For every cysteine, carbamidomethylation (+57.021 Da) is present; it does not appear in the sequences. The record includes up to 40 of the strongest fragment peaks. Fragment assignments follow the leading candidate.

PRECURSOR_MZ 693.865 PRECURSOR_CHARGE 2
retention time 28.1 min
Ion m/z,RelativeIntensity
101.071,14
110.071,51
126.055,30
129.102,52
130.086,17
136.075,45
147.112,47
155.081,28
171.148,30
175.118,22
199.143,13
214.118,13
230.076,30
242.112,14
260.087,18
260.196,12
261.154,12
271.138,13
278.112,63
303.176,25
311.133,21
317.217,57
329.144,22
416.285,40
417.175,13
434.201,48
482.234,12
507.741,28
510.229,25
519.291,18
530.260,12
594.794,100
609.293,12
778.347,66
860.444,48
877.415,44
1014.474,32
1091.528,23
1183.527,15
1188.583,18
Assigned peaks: 594.79 (y12++), 129.10 (y1-H2O), 860.44 (y8), 147.11 (y1), 171.15 (a2), 1091.53 (y11), 329.14 (int(PGSS)), 1188.58 (y12), 130.09 (y1-NH3), 242.11 (int(PGS)), 199.14 (b2), 261.15 (y2)
Call: VVPGSSPSSNLTNK
ID confidence: probable, 90%
Formula: C58H99N17O22 | Calculated mass: 1385.7151 Da | Share of listed intensity explained: 33% | Bonds covered: 5 of 13 | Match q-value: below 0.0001 | Order not shown by the fragments: G4-S6, P7-T12

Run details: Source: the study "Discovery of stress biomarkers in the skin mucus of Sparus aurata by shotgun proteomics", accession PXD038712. Taxonomy: Sparus aurata. Experimental condition: material: skin mucus; treatment: hypoxia. The enzyme used for digestion was trypsin. Run on Q Exactive.